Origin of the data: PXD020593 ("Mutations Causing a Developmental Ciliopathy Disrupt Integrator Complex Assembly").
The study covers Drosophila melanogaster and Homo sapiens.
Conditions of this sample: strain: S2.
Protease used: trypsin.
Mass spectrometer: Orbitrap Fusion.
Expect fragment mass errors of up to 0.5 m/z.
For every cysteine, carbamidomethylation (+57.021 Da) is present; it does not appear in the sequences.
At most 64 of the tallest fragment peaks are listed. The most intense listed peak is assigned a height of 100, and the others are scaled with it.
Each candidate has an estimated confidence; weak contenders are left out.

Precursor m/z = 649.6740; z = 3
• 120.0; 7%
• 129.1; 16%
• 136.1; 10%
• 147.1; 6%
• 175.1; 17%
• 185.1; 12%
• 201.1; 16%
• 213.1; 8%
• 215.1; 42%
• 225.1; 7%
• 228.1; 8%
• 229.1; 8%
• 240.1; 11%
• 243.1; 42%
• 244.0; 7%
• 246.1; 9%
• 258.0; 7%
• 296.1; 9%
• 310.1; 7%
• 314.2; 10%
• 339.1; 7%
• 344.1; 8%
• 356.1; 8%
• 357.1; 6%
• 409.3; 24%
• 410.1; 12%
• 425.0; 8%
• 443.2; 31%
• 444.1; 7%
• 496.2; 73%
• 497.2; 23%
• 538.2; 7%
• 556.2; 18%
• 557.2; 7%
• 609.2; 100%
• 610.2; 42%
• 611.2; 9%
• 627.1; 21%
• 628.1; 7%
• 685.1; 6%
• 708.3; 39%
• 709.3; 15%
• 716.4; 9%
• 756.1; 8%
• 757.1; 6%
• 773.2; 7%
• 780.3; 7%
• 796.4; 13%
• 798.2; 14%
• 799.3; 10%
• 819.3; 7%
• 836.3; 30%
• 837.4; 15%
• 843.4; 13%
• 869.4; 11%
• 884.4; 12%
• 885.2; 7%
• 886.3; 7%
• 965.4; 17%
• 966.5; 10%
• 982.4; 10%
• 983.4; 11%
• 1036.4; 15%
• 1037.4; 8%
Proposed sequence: ELLPSEELAEQVLSYAR (prob. 99%)
Theoretical neutral mass: 1945.9997 Da | Error: +0.3 ppm | Bonds covered: 11 of 16 | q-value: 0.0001 | Species: Drosophila melanogaster | Neutral mass: 1946.000 Da
Labelled peaks: 136.1 Imm-Y | 175.1 y1 | 215.1 a2 | 225.1 b2-H2O | 228.1 y2-H2O | 229.1 y2-NH3 | 243.1 b2 | 246.1 y2 | 356.1 b3 | 496.2 y4 | 497.2 y4 M+1 | 556.2 b10++ | 609.2 y5 | 610.2 y5 M+1 | 708.3 y6 | 709.3 y6 M+1 | 780.3 b7-H2O | 796.4 y14++ | 798.2 b7 | 819.3 y7-NH3 | 836.3 y7 | 837.4 y7 M+1 | 965.4 y8 | 966.5 y8 M+1 | 982.4 b9 | 1036.4 y9 | 1037.4 y9 M+1